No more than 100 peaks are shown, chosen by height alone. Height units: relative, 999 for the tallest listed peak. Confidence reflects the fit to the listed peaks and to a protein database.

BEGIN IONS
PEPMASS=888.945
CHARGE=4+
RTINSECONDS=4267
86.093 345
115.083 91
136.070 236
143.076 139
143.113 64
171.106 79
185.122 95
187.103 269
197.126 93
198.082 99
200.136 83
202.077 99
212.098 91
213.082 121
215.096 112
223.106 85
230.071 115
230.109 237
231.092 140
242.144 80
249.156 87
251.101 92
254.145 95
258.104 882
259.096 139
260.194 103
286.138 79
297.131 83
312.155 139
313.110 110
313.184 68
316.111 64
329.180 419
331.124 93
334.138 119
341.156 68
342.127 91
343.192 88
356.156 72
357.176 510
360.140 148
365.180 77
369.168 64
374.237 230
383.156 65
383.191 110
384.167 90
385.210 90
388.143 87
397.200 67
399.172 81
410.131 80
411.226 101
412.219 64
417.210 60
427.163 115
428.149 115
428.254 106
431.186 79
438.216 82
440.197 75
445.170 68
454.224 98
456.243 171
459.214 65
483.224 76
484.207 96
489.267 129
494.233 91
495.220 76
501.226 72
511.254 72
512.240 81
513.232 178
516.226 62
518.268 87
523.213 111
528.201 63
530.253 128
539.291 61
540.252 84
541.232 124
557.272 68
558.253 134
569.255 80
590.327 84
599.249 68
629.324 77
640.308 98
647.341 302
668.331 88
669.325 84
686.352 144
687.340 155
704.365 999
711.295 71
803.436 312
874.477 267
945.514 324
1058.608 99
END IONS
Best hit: AADVVTEEANSNTEEGLTQLATSYIAAVGGTDNLK
Assignment confidence: 0.90
PTMs: none | Formula: C149H242N40O60 | Share of listed intensity explained: 53% | Bond coverage: 16 of 34 | Order taken from the database: E8-Y24, L34-K35
Fragment annotation: a2 = 115.083, b2 = 143.076, int(SY-CO) = 223.106, a3 = 230.109, int(SY) = 251.101, b3 = 258.104, int(EE) = 259.096, y2 = 260.194, int(ADV) = 286.138, int(TDN-H2O) = 313.110, int(QLA) = 313.184, int(EEG) = 316.111, a4 = 329.180, int(TDN) = 331.124, int(TEE-H2O) = 342.127, b4 = 357.176, int(TEE) = 360.140, y3 = 374.237, int(ADVV) = 385.210, int(GTDN) = 388.143, a5 = 428.254, b5 = 456.243, int(VTEE) = 459.214, y4 = 489.267, b6-H2O = 539.291, b6 = 557.272, y5 = 590.327, y6-H2O = 629.324, y6 = 647.341, b7-H2O = 668.331, b7 = 686.352, y7-NH3 = 687.340, y7 = 704.365, y8 = 803.436, y9 = 874.477, y10 = 945.514, y11 = 1058.608

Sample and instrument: The digest was prepared with trypsin.